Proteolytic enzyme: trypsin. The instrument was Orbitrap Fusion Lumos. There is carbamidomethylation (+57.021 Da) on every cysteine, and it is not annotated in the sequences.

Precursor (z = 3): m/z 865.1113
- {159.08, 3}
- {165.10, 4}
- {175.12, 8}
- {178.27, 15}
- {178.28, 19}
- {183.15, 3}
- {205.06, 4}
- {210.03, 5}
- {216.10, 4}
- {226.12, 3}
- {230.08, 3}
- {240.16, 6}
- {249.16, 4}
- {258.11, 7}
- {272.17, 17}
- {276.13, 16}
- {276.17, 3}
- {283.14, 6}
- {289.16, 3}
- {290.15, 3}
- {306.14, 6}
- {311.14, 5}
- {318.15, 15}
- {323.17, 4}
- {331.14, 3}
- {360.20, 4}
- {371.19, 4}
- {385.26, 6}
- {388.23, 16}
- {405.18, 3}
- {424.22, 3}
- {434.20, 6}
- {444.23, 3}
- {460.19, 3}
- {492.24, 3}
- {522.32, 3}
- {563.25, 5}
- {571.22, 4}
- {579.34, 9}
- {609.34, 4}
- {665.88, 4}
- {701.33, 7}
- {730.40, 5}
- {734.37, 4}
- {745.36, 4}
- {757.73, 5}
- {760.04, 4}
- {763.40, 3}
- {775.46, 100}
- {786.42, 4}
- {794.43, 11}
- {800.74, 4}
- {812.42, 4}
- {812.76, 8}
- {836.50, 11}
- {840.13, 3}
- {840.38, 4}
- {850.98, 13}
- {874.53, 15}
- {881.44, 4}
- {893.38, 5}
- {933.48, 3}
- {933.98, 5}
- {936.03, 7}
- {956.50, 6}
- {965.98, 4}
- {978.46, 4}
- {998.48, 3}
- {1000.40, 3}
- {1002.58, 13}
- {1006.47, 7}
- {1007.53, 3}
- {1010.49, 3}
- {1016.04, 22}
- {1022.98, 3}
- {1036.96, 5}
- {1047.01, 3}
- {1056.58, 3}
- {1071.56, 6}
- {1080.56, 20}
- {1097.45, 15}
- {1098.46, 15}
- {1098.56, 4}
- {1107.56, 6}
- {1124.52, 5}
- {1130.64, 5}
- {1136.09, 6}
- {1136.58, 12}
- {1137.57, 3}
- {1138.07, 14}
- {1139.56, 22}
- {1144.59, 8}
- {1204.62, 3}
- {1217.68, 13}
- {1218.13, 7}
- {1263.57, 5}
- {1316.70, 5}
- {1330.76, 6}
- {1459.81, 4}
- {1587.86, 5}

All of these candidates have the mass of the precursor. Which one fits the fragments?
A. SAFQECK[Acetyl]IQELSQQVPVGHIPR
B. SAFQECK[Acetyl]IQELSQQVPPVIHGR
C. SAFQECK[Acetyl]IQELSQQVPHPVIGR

A
b and y ions matched in the spectrum: 31 for A, 27 for B and 27 for C.

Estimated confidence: firm, 99%
Peak identities: b(2) at 159.08, y(1) at 175.12, internal SQ at 216.10, internal QE at 258.11, y(2) at 272.17, internal FQ at 276.13, b(3) at 306.14, internal CK[Acetyl] at 331.14, internal IQE at 371.19, y(3) at 385.26, y(7)++ at 388.23, internal FQE at 405.18, b(4) at 434.20, internal CK[Acetyl]I at 444.23, internal ECK[Acetyl] at 460.19, y(4) at 522.32, b(5) at 563.25, y(5) at 579.34, y(11)++ at 609.34, y(12)++ at 665.88, y(13)++ at 730.40, y(19)+++ at 763.40, y(7) at 775.46, y(14)++ at 794.43, y(20)+++ at 812.42, y(20)+++ isotope at 812.76, y(15)++ at 850.98, y(8) at 874.53, b(7) at 893.38, y(16)++ at 936.03, y(9) at 1002.58, b(8) at 1006.47, y(17)-NH3++ at 1007.53, y(17)++ at 1016.04, y(18)-H2O++ at 1071.56, y(18)++ at 1080.56, y(10) at 1130.64, y(19)-NH3++ at 1136.09, y(19)-NH3++ isotope at 1136.58, y(19)++ at 1144.59, y(11) at 1217.68, y(20)++ at 1218.13, b(10) at 1263.57, y(12) at 1330.76, y(13) at 1459.81, y(14) at 1587.86